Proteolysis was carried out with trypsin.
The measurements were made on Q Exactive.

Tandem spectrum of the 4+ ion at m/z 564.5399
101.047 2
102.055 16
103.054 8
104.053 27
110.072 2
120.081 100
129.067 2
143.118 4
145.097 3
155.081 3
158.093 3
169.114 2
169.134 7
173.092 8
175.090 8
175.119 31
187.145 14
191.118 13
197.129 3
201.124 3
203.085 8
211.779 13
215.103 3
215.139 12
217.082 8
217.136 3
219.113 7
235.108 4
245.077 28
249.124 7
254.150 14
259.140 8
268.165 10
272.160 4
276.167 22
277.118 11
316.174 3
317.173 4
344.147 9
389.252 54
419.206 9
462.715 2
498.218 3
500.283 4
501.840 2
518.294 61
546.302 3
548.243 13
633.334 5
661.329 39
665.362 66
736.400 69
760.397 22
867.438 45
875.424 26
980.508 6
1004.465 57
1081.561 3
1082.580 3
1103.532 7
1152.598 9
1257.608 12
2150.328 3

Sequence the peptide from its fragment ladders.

Precursor m/z = 564.5399, charge = 4+, neutral mass = 2254.130 Da.

y-ion series, C-terminus onward, starting at 19.018 (water plus a proton):
y1 175.119: +156.101 = R
y2 276.167: +101.048 = T
y3 389.252: +113.085 = L/I
y4 518.294: +129.042 = E
y5 665.362: +147.068 = F
y6 736.400: +71.038 = A
y7 867.438: +131.038 = M
y8 980.508: +113.070 = L/I
y9 1081.561: +101.053 = T
y10 1152.598: +71.037 = A
Step from the final y ion to the whole peptide (MH+): 1102.54 = an unresolved gap

b-ion series, N-terminus onward, starting at 1.007 (a proton):
b ion 419.206: +418.199 = an unresolved gap
b ion 548.243: +129.037 = E
b ion 661.329: +113.086 = L/I
b ion 760.397: +99.068 = V
b ion 875.424: +115.027 = D
b ion 1004.465: +129.041 = E
b ion 1103.532: +99.067 = V

So far the sequence reads (418.199 Da)ELVDEVATLMAFELTR, with masses in place of the unread parts. Leu and Ile weigh the same, so both are written L.

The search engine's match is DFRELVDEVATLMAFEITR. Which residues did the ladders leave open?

DFR weighs 418.196, for the gap of 418.199.
Peptide mass: 2254.130 Da (calculated).

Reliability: 0.99
Fragment ions:
102.06  imm(E)
104.05  imm(M)
120.08  imm(F)
145.10  int AT-CO
155.08  int AT-H2O
158.09  y1-NH3
173.09  int AT
175.09  int MA-CO
175.12  y1
187.15  int TL-CO
191.12  int AF-CO
197.13  int TL-H2O
203.09  int MA
215.10  int VD
215.14  int TL
217.08  int DE-CO
219.11  int AF
235.11  a2
245.08  int DE
249.12  int FE-CO
254.15  int VAT-H2O
259.14  y2-NH3
272.16  int VAT
276.17  y2
277.12  int FE
344.15  int VDE
389.25  y3
419.21  b3
500.28  y4-H2O
518.29  y4
546.30  int FREL
548.24  b4
633.33  a5
661.33  b5
665.36  y5
736.40  y6
760.40  b6
867.44  y7
875.42  b7
980.51  y8
1004.47  b8
1081.56  y9
1103.53  b9
1152.60  y10
1257.61  b11-H2O